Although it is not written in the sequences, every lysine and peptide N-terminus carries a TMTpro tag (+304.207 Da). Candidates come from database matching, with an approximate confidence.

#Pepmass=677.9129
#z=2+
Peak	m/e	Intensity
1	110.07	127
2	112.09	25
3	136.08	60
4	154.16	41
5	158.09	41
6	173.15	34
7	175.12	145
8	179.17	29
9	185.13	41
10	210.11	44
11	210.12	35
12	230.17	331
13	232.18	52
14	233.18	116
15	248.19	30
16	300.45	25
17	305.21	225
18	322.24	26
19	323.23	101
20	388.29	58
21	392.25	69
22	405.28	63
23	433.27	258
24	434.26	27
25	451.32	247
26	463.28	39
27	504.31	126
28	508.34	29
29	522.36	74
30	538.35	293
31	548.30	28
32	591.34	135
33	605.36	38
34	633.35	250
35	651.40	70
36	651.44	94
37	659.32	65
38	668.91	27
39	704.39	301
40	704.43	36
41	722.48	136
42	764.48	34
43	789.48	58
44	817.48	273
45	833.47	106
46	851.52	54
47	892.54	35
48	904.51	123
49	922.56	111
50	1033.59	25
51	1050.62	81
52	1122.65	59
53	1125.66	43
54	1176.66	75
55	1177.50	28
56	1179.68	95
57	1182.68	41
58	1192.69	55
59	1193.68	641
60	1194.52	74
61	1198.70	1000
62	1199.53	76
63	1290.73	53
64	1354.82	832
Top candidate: QAEAISK
ID confidence: 0.98
Modifications: only the fixed ones; Protein match: KRR1 small subunit processome component homolog (KRR1, Q13601); Location: 306-312; Observed mass: 1353.811 Da; Stretches of unproven order: none
Ion assignments: 305.21 whole tag, 405.28 a1+, 433.27 b1+, 451.32 y1+, 504.31 b2+, 538.35 y2+, 605.36 a3+, 633.35 b3+, 651.44 y3+, 668.91 p-H2O++, 704.39 b4+, 722.48 y4+, 789.48 a5+, 817.48 b5+, 851.52 y5+, 904.51 b6+, 922.56 y6+, 1354.82 p+

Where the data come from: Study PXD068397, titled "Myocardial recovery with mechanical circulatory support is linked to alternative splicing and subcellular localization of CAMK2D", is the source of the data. This one is from Homo sapiens. Protease: trypsin. Spectra from Q Exactive HF-X. Charge deconvolution was applied to those fragments whose charge was readable.